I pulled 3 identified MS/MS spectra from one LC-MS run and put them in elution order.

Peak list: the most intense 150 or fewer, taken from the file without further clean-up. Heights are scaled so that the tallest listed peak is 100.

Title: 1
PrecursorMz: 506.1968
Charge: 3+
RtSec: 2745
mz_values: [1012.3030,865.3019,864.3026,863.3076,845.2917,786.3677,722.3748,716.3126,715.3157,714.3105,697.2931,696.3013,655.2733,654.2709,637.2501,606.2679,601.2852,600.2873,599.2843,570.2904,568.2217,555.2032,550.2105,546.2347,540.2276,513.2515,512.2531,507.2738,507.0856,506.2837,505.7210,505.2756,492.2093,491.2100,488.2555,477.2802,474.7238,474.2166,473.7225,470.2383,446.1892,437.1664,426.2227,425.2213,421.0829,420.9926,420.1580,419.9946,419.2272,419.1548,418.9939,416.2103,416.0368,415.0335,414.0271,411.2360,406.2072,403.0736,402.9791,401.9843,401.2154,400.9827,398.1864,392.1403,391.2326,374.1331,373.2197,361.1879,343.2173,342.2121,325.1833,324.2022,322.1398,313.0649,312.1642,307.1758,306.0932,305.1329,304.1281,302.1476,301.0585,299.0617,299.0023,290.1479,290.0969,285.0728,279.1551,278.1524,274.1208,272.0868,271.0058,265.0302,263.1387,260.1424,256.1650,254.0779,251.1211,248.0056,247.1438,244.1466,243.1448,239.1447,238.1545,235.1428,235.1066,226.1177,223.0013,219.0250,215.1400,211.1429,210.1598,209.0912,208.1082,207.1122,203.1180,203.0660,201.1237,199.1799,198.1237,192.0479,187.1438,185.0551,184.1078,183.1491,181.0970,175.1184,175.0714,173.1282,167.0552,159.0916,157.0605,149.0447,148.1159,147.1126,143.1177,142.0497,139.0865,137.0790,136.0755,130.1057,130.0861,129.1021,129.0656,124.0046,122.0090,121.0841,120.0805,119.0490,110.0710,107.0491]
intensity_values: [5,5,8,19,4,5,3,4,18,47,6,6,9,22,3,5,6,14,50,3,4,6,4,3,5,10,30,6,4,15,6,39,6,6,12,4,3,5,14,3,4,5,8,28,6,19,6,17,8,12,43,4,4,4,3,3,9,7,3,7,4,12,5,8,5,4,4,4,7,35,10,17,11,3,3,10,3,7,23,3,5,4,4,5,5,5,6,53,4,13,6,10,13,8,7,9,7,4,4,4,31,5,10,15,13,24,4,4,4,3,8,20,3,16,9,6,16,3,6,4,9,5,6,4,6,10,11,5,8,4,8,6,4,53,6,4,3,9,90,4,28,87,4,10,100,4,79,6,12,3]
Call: NKVYC[+45.9877]C[+45.9877]DSSFMK
Assignment confidence: 90%
Not ruled out: -
Source protein: mitogen-activated protein kinase kinase kinase (MAP3K5, A0A8C0M897)
Fragment matches: y1 147.1126, y2 278.1524, y3 425.2213, y4 512.2531, y5 599.2843, y6 714.3105, y7 863.3076, y8 1012.3030, b2 243.1448, b3 342.2121, b5 654.2709, y1-H2O 129.1021, y1-NH3 130.0861, y2-H2O 260.1424, y6-H2O 696.3013, y7-H2O 845.2917, b2-NH3 226.1177, b3-H2O 324.2022, b3-NH3 325.1833, b5-NH3 637.2501, int SS-H2O 157.0605, int SS 175.0714, int DS-H2O 185.0551, int DS 203.0660, int SF-CO 207.1122, int SF 235.1066, int VY-CO 235.1428, int VY 263.1387, int C[+45.9877]D 265.0302, int C[+45.9877]C[+45.9877]-CO 271.0058, int DSS-H2O 272.0868, int YC[+45.9877]-CO 285.0728, int DSS 290.0969, int C[+45.9877]C[+45.9877] 299.0023, int SSF-H2O 304.1281, int YC[+45.9877] 313.0649, int SSF 322.1398, int KVY 391.2326, int C[+45.9877]C[+45.9877]D 414.0271, int DSSF 437.1664, int KVYC[+45.9877] 540.2276, immonium F 120.0805, immonium Y 136.0755, immonium F isotope 121.0841, y1-H2O isotope 130.1057, immonium Y isotope 137.0790, y1 isotope 148.1159, b2 isotope 244.1466, y2 isotope 279.1551, int SSF-H2O isotope 305.1329, b3 isotope 343.2173, y3 isotope 426.2227, y4 isotope 513.2515, y5 isotope 600.2873, y5 2nd isotope 601.2852, b5 isotope 655.2733, y6 isotope 715.3157, y6 2nd isotope 716.3126

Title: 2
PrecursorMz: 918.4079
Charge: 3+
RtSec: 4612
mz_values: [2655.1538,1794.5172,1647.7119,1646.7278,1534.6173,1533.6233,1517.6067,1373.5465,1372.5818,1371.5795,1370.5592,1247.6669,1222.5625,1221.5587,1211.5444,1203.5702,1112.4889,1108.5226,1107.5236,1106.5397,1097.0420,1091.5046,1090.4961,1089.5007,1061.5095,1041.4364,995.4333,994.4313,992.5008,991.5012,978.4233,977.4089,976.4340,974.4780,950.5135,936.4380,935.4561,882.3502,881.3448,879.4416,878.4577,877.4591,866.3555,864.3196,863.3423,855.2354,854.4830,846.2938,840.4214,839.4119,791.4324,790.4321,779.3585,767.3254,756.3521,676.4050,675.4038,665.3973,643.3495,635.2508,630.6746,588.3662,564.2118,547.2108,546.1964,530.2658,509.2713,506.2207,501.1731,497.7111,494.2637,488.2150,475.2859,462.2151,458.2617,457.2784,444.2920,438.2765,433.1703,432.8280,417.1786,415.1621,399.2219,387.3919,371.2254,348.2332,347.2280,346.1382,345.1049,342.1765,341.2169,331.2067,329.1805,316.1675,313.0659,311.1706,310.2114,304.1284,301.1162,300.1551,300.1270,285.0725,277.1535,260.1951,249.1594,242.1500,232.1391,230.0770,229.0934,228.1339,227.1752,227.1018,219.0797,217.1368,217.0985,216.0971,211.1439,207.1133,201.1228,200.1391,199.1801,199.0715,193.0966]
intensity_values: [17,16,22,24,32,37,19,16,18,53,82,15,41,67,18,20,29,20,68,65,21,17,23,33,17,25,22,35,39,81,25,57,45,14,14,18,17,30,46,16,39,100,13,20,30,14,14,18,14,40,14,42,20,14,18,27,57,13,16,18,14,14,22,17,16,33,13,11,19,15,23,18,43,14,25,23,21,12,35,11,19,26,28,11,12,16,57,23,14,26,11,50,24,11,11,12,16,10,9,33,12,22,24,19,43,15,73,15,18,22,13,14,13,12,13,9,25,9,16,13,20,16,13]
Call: ESFSMANNIILYC[+45.9877]DN[+0.9840]NSDSLQSLK
Assignment confidence: 85%
Not ruled out: -
Source protein: mitogen-activated protein kinase kinase kinase (MAP3K5, A0A8C0M897)
Fragment matches: y2 260.1951, y3 347.2280, y4 475.2859, y5 588.3662, y6 675.4038, y7 790.4321, y8 877.4591, y9 991.5012, y10 1106.5397, y11 1221.5587, y12 1370.5592, y13 1533.6233, y13++ 767.3254, y14 1646.7278, b8 881.3448, b9 994.4313, b10 1107.5236, y4-H2O 457.2784, y4-NH3 458.2617, y9-NH3 974.4780, b2-H2O 199.0715, b3-H2O 346.1382, b4-H2O 433.1703, b5-H2O 564.2118, b6-H2O 635.2508, b8-H2O 863.3423, b8-NH3 864.3196, b9-H2O 976.4340, b9-NH3 977.4089, b10-H2O 1089.5007, b11-NH3 1203.5702, int II-CO 199.1801, int NI-CO 200.1391, int SL 201.1228, int QS 216.0971, int SM 219.0797, int II 227.1752, int NI 228.1339, int NN 229.0934, int N[+0.9840]N 230.0770, int LQ 242.1500, int LY-CO 249.1594, int LY 277.1535, int YC[+45.9877]-CO 285.0725, int SLQ-H2O 311.1706, int YC[+45.9877] 313.0659, int SLQ 329.1805, int NII 341.2169, int NNI 342.1765, int DN[+0.9840]N 345.1049, y3 isotope 348.2332, y6 isotope 676.4050, y7 isotope 791.4324, y8 isotope 878.4577, b8 isotope 882.3502, y9 isotope 992.5008, b9 isotope 995.4333, b10-H2O isotope 1090.4961, b10-H2O 2nd isotope 1091.5046, b10 isotope 1108.5226, y11 isotope 1222.5625, y13 isotope 1534.6173

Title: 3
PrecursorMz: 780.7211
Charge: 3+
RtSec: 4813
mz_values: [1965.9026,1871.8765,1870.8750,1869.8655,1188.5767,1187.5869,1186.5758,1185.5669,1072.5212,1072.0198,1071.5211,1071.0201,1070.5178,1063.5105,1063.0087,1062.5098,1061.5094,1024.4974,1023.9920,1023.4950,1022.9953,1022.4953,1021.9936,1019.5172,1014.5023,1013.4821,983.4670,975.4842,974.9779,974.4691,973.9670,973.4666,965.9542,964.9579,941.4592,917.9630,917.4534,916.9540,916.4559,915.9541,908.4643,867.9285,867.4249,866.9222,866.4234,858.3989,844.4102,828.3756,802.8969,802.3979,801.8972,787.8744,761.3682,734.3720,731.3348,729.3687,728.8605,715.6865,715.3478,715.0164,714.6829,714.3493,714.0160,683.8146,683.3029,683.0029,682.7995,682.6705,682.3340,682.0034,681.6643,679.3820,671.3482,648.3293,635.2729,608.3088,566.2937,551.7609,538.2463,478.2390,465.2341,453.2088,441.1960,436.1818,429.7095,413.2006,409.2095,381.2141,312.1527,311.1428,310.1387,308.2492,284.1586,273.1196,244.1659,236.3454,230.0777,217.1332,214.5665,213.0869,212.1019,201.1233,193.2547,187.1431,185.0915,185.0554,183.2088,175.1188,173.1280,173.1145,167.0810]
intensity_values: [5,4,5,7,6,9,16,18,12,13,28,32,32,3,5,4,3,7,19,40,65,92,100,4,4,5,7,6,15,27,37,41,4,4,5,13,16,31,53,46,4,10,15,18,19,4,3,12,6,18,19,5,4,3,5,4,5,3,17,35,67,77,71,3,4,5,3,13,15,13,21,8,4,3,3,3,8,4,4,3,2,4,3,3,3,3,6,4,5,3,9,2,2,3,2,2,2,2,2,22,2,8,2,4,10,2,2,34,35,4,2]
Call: SLPPDVEFNRPFLC[+45.9877]ILYDR
Assignment confidence: 90%
Not ruled out: -
Source protein: Alpha-1-antiproteinase (SERPINA1, P34955)
Fragment matches: y1 175.1188, y3 453.2088, y4 566.2937, y5 679.3820, y6 828.3756, y7 941.4592, y9 1185.5669, y10++ 671.3482, y12++ 801.8972, y13++ 866.4234, y14++ 915.9541, y15++ 973.4666, y16++ 1021.9936, y16+++ 681.6643, y17++ 1070.5178, y17+++ 714.0160, b2 201.1233, y2-NH3 273.1196, y3-NH3 436.1818, y15-NH3++ 964.9579, y16-NH3++ 1013.4821, y17-H2O++ 1061.5094, a2 173.1280, int PD-CO 185.0915, int PD 213.0869, int PPD 310.1387, int PDV 312.1527, int PPDV 409.2095, int PDVE 441.1960, int PPDVE 538.2463, int PPD isotope 311.1428, y16+++ isotope 682.0034, y16+++ 2nd isotope 682.3340, y16+++ 3rd isotope 682.6705, y17+++ isotope 714.3493, y17+++ 2nd isotope 714.6829, y17+++ 3rd isotope 715.0164, y12++ isotope 802.3979, y12++ 2nd isotope 802.8969, y13++ isotope 866.9222, y13++ 2nd isotope 867.4249, y13++ 3rd isotope 867.9285, y14++ isotope 916.4559, y14++ 2nd isotope 916.9540, y14++ 3rd isotope 917.4534, y15++ isotope 973.9670, y15++ 2nd isotope 974.4691, y15++ 3rd isotope 974.9779, y16++ isotope 1022.4953, y16++ 2nd isotope 1022.9953, y16++ 3rd isotope 1023.4950, y17++ isotope 1071.0201, y17++ 2nd isotope 1071.5211, y17++ 3rd isotope 1072.0198, y9 isotope 1186.5758, y9 2nd isotope 1187.5869

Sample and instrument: The sample was prepared from Canis lupus familiaris. Recorded for this sample: strain: MDCK; material: cells; genotype: FLAG-tagged ASK1 stable expression with tetracycline-inducible Scrib shRNA; extract: biotin switch, anti-FLAG immunoprecipitation of ASK1, trypsin digest. Enzyme used for proteolysis: trypsin. Note that the instrument was Q Exactive.